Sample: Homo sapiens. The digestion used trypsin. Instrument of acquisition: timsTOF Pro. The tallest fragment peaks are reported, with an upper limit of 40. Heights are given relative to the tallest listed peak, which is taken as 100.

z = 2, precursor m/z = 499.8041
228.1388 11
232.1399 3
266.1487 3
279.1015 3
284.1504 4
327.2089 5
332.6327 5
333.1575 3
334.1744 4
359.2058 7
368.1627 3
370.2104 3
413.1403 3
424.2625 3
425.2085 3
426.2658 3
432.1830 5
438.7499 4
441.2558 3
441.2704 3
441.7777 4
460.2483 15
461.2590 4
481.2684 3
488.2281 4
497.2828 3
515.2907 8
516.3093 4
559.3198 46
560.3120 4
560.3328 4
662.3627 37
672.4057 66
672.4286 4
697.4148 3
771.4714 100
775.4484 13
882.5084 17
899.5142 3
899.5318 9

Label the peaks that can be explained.
  232.14 y2
  460.25 y4
  559.32 y5
  672.41 y6
  771.47 y7
  899.53 y8
  882.51 y8-17
  441.27 y8-18^2

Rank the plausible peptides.
VQVLVLDGR
ID confidence: high

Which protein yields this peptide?
Large ribosomal subunit protein uL13 (RPL13A, P40429), residues 4 to 12.

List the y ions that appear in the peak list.
y2, y4, y5, y6, y7 and y8.

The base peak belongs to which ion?
m/z: 771.4714 | Ion: y7 | Description: the last 7 residues (VLVLDGR), charge 1+

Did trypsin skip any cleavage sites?
It has none.